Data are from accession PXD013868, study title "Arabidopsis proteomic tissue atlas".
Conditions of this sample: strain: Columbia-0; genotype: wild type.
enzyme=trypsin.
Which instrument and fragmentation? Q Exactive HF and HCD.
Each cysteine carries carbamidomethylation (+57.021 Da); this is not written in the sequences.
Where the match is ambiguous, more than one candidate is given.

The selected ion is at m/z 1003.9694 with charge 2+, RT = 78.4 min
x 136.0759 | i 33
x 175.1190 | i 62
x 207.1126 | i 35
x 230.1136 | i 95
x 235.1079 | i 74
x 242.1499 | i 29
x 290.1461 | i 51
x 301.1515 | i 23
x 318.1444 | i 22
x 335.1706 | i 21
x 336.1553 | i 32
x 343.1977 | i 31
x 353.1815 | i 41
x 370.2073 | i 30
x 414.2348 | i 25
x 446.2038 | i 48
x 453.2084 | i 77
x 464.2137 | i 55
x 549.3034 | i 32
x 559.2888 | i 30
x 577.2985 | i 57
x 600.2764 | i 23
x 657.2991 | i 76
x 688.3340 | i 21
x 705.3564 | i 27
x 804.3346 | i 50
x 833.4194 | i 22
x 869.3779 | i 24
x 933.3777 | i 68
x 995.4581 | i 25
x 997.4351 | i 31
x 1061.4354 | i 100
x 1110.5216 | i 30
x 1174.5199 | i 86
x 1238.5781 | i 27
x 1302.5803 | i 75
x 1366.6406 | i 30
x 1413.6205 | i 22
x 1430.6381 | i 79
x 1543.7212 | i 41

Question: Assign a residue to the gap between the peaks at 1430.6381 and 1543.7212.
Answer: gap=113.0831; residue=leucine or isoleucine (L/I); residue mass=113.0841

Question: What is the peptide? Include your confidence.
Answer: YATQLQQLQEM(ox)GFYDR (prob. 99%)

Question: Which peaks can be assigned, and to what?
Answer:
ion	m/z
immonium Y	136.0759
y1	175.1190
a2	207.1126
TQ internal	230.1136
b2	235.1079
QL internal	242.1499
y2	290.1461
ATQ internal	301.1515
b3-H2O	318.1444
b3	336.1553
TQL internal	343.1977
QLQ internal	370.2073
ATQL internal	414.2348
b4-H2O	446.2038
y3	453.2084
b4	464.2137
a5	549.3034
b5-H2O	559.2888
b5	577.2985
y4	600.2764
y5	657.2991
b6-NH3	688.3340
b6	705.3564
y6	804.3346
b7	833.4194
y7-CH4SO	869.3779
y7	933.3777
parent-NH3(2+)	995.4581
y8-CH4SO	997.4351
y8	1061.4354
y9-CH4SO	1110.5216
y9	1174.5199
y10-CH4SO	1238.5781
y10	1302.5803
y11-CH4SO	1366.6406
y11-NH3	1413.6205
y11	1430.6381
y12	1543.7212

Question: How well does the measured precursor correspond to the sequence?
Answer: Calculation gives m/z 1003.9675, hence an error of +1.9 ppm.

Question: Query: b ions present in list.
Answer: b2, b3, b4, b5, b6 and b7.